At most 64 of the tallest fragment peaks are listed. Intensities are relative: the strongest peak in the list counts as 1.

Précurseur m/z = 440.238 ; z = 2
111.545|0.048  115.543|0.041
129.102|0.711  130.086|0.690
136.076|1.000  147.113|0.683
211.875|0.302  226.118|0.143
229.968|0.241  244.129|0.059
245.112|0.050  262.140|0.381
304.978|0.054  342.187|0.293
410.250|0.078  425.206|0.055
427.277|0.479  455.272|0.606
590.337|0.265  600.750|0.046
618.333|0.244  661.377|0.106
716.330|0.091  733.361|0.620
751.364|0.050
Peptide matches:
  RGQIYDK [0.98]
Molecular formula: C38H62N12O12 | Cleavages seen: 4 of 6 | Protein match: Penicillin-binding protein 3 (pbpC, P42971) | Precursor neutral mass: 878.461 Da
Interpreted peaks: 147.113 y1+ +K | 262.140 y2+ +D | 425.206 y3+ +Y | 342.187 b3+ +RGQ | 455.272 b4+ +I | 618.333 b5+ +Y | 733.361 b6+ +D | 129.102 y1-H2O+ | 130.086 y1-NH3+ | 244.129 y2-H2O+ | 245.112 y2-NH3+ | 716.330 b6-NH3+ | 427.277 a4+ | 590.337 a5+ | 136.076 Imm-Y

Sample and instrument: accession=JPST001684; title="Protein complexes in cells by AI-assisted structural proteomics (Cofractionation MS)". Origin (species): Bacillus subtilis subsp. subtilis str. 168. Sample conditions: strain: 168. The peptides result from digestion with trypsin. Acquired on Q Exactive.